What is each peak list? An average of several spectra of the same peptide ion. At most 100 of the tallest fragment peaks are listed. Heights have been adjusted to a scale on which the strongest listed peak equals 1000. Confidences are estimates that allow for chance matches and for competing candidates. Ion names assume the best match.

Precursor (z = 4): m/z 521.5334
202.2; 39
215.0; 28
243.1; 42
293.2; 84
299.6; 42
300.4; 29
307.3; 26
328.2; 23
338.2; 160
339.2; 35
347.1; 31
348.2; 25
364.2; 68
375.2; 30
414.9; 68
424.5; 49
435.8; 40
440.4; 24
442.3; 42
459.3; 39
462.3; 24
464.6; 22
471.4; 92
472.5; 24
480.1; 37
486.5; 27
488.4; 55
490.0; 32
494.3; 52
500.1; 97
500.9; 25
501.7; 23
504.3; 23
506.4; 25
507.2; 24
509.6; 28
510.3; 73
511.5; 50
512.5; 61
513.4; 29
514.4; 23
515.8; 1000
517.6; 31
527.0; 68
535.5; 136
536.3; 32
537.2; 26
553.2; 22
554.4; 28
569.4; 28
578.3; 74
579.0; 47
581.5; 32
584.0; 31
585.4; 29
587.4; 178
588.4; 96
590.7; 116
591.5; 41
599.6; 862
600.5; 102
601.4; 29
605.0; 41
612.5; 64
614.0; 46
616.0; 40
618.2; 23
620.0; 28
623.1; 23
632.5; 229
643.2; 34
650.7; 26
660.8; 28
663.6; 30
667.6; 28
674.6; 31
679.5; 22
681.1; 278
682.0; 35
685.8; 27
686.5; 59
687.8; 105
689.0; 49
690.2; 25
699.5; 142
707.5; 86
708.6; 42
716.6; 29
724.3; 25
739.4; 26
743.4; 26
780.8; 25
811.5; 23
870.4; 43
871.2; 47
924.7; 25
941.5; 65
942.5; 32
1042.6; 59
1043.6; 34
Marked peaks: [(870.4, "y7"), (941.5, "y8"), (471.4, "y8^2"), (1042.6, "y9"), (699.5, "y14^2"), (500.1, "y15^3"), (424.5, "b4"), (587.4, "b5"), (686.5, "b6"), (743.4, "b7"), (942.5, "y8 iso1"), (1043.6, "y9 iso1")]
Potential peptides:
1. KPVVYVGGGAITAGC(+57.02)HQQLK - 0.99
PTMs: carbamidomethylation on C15 | Chemical formula: C92H151N27O26S | Theoretical neutral mass: 2082.1044 Da | Intensity explained: 13% | Bonds covered: 7 of 19 | Source protein: Acetolactate synthase isozyme 3 large subunit (ilvI, P00893) | Organism: Escherichia coli | Stretches of unproven order: K1-V4, G8-I11, G14-K20

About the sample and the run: This sample is of Escherichia coli origin. The data were collected using HCD fragmentation. Fragments were measured at unit resolution, so match them within 0.5 m/z.